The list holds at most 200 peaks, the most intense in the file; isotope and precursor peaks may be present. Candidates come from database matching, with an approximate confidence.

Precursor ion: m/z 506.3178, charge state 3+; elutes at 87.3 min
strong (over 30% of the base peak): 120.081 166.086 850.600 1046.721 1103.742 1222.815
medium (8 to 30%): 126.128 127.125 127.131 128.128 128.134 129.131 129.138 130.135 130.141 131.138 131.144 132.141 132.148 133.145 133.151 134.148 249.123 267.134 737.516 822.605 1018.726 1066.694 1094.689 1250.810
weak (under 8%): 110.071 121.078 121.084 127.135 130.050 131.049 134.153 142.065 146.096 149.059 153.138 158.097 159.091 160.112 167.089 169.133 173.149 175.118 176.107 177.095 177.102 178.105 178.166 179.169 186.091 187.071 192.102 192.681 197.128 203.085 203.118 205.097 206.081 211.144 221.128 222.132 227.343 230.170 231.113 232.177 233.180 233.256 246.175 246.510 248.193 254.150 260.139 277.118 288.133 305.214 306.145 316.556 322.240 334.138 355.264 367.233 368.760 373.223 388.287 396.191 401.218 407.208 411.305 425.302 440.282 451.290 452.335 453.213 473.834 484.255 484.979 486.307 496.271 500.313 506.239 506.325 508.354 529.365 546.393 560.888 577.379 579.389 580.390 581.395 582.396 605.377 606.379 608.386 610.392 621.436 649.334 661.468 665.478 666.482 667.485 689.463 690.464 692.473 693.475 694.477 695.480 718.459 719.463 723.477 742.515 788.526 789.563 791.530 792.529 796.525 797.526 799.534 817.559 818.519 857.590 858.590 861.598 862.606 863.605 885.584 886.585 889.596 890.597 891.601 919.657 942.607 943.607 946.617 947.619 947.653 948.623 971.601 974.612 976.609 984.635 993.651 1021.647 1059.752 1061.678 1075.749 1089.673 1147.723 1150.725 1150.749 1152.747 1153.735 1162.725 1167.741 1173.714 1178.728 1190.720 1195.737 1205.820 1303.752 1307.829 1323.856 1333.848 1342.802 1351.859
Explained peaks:
* 166.086 = y(1) +F
* 267.134 = y(2) +T
* 737.516 = b(1) +(tmtpro)-K(tmtpro)
* 850.600 = b(2) +L
* 947.653 = b(3) +P
* 1046.721 = b(4) +V
* 1103.742 = b(5) +G
* 1250.810 = b(6) +F
* 1351.859 = b(7) +T
* 249.123 = y(2)-H2O
* 396.191 = y(3)-H2O
* 453.213 = y(4)-H2O
* 649.334 = y(6)-H2O
* 1333.848 = b(7)-H2O
* 822.605 = a(2)
* 919.657 = a(3)
* 1018.726 = a(4)
* 1075.749 = a(5)
* 1222.815 = a(6)
* 1323.856 = a(7)
* 500.313 = precursor-H2O+++
* 169.133 = int(PV-CO)
* 177.102 = int(GF-CO)
* 197.128 = int(PV)
* 205.097 = int(GF)
* 211.144 = int(LP)
* 254.150 = int(PVG)
* 288.133 = int(GFT-H2O)
* 306.145 = int(GFT)
* 367.233 = int(LPVG)
* 401.218 = int(PVGF)
* 120.081 = Imm-F
* 305.214 = intact tag
* 126.128 = reporter
* 127.125 = reporter
* 127.131 = reporter
* 127.135 = reporter
* 128.128 = reporter
* 128.134 = reporter
* 129.131 = reporter
* 129.138 = reporter
* 130.135 = reporter
* 130.141 = reporter
* 131.138 = reporter
* 131.144 = reporter
* 132.141 = reporter
* 132.148 = reporter
* 133.145 = reporter
* 133.151 = reporter
* 134.148 = reporter
* 134.153 = reporter
* 121.084 = Imm-F isotope
* 167.089 = y(1) isotope
* 178.105 = int(GF-CO) isotope
Interpretation: (tmtpro)-K(tmtpro)LPVGFTF (prob. 0.99)
Theoretical neutral mass: 1515.9310 Da
Precursor error: +0.4 ppm
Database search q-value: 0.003
Neutral mass: 1515.932 Da

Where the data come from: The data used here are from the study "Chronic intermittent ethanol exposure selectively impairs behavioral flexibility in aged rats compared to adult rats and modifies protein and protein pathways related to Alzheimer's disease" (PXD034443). Sample organism: Rattus norvegicus. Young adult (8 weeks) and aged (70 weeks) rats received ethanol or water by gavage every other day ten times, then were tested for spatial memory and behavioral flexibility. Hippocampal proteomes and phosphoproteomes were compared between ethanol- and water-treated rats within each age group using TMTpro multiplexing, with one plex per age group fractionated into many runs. Conditions of this sample: material: hippocampus; time: young adult (8 weeks old at start); tmt mix: ethanol gavage and water gavage rats; fraction: 24. The protease here was trypsin. MS used: Q Exactive HF.